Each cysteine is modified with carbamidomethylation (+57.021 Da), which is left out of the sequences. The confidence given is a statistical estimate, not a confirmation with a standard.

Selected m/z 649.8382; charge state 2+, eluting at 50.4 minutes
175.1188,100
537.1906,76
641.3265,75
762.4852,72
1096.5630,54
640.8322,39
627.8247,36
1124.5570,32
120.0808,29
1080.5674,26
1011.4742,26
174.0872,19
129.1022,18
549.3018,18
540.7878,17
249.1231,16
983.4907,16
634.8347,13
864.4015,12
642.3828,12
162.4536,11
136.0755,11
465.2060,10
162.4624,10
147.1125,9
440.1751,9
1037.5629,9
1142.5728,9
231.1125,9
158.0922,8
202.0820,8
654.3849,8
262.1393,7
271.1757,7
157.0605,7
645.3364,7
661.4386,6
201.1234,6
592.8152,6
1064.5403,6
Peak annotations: y1 = 175.1188; y5 = 661.4386; y6 = 762.4852; y9²⁺ = 549.3018; y10²⁺ = 592.8152; b2 = 202.0820; b5 = 537.1906; b8 = 864.4015; b9 = 1011.4742; b10 = 1124.5570; y1-NH3 = 158.0922; y2-NH3 = 271.1757; y9-NH3 = 1080.5674; y9-NH3²⁺ = 540.7878; a2 = 174.0872; a10 = 1096.5630; precursor-H2O²⁺ = 640.8322; precursor-NH3²⁺ = 641.3265; imm F = 120.0808
Leading candidate: NSPTDTILFIR, carrying a sodium ion in place of a proton (+21.982 Da) at an undetermined site
How sure: high, 90%
From protein: Myosin-binding protein C, cardiac-type (MYBPC3, Q14896)

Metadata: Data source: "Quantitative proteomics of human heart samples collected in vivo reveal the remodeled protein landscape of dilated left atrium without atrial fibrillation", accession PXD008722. The sample under study is from Homo sapiens. Conditions of this sample: material: right atrium biopsy; clinical group: mitral valve regurgitation; fraction: 1. Cleaved with trypsin. Measured on Q Exactive (HCD).